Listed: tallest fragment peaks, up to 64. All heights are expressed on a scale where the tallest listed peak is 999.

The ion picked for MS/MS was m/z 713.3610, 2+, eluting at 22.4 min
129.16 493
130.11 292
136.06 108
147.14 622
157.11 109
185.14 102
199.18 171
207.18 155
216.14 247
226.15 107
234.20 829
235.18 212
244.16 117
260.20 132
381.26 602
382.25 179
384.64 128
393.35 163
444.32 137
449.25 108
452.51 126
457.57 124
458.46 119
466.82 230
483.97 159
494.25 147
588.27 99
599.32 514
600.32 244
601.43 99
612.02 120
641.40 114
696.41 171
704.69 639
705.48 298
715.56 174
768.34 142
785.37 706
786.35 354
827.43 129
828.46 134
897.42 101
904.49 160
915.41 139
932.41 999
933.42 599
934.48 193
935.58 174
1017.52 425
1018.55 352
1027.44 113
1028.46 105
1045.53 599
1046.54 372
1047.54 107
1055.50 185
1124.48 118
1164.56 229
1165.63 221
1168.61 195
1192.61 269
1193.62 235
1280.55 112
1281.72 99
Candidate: QRAQDGEFIFSK
P(correct): 95%
Other possibilities: none
Modifications: none | Molecular formula: C63H96N18O20 | Share of listed intensity explained: 60% | Backbone bonds with an ion: 6 of 11 | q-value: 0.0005 | Neutral mass: 1424.707 Da | Order not fixed by the main ion series: Q1-D5, G6-E7
Fragment assignments: 129.16 y1-H2O; 147.14 y1; 216.14 y2-H2O; 234.20 y2; 381.26 y3; 382.25 y3 M+1; 393.35 b7²⁺; 494.25 y4; 599.32 b5; 600.32 b5 M+1; 641.40 y5; 704.69 prec-H2O²⁺; 768.34 b7-NH3; 785.37 b7; 786.35 b7 M+1; 827.43 y7; 904.49 a8; 915.41 b8-NH3; 932.41 b8; 933.42 b8 M+1; 1027.44 b9-H2O; 1045.53 b9; 1046.54 b9 M+1; 1192.61 b10; 1193.62 b10 M+1

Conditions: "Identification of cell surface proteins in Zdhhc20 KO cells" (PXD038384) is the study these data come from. The material is from Mus musculus. Conditions of this sample: material: pancreatic cancer cells; genotype: wild type (parental); extract: cell surface biotinylation enrichment. Proteolysis was carried out with trypsin. Data were collected with HCD fragmentation on Orbitrap Fusion Lumos. Fragment masses are of low resolution, good to about 0.5 m/z.